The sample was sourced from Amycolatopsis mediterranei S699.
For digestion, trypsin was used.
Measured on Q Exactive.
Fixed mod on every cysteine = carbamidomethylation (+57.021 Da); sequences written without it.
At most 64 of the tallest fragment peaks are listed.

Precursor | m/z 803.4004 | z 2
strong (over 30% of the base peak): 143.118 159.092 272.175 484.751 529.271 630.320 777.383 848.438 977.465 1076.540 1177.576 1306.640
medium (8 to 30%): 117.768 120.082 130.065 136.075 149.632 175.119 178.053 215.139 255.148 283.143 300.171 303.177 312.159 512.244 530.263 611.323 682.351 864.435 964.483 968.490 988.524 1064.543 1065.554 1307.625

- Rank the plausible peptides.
  WLETVEAFTPEQR (0.99)

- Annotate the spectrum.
  272.18 a2, 977.47 y8, 1306.64 y11, 777.38 y6, 1177.58 y10, 848.44 y7, 529.27 y4, 1076.54 y9, 630.32 y5, 159.09 imm. W, 300.17 b2, 175.12 y1, 611.32 b5-H2O, 530.26 b4, 512.24 b4-H2O, 303.18 y2, 120.08 imm. F

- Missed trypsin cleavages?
  No missed cleavages.